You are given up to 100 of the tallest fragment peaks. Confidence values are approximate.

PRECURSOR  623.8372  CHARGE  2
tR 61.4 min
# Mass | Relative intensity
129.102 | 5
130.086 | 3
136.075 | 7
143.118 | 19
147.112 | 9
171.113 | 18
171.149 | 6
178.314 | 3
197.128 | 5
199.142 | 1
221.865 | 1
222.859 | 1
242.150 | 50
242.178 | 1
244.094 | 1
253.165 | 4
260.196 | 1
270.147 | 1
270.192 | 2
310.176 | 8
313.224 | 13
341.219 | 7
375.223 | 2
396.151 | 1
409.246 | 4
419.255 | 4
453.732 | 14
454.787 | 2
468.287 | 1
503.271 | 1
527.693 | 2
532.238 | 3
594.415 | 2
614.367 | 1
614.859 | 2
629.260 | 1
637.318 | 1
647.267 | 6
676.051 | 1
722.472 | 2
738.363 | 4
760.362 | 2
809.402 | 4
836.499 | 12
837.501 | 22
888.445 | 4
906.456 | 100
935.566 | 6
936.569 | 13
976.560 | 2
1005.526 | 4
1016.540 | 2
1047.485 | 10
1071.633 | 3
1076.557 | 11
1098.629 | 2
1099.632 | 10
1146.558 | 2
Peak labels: 147.11 -> y1+ +K | 260.20 -> y2+ +L | 375.22 -> y3+ +D | 637.32 -> y5+ +FD | 738.36 -> y6+ +T | 809.40 -> y7+ +A | 906.46 -> y8+ +P | 453.73 -> y8++ | 1005.53 -> y9+ +V | 503.27 -> y9++ | 1076.56 -> y10+ +A | 171.11 -> b2+ +AV | 242.15 -> b3+ +A | 341.22 -> b4+ +V | 129.10 -> y1-H2O+ | 130.09 -> y1-NH3+ | 888.45 -> y8-H2O+ | 143.12 -> a2+ | 313.22 -> a4+ | 197.13 -> internal-VP | 270.15 -> internal-PAT | 532.24 -> internal-PATFD | 647.27 -> internal-PATFDD
Sequences that fit:
#1 AVAVPATFDDLK (almost certain, 99%)
Mods: none
Chemical formula: C57H91N13O18
Monoisotopic mass: 1245.6605 Da
Share of listed intensity explained: 66%
Backbone bonds with an ion: 9 of 11
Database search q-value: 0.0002
Observed mass: 1245.660 Da
Order not fixed by the main ion series: A1-V2, F8-D9

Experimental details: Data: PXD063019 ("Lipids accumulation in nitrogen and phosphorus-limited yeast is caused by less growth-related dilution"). Species in the dataset: Yarrowia lipolytica and Rhodotorula toruloides. The sample: strain: IFO0880; material: cells; method: label-free data-dependent acquisition, Orbitrap Fusion Lumos. Proteins were digested with trypsin. Ions fragmented via HCD.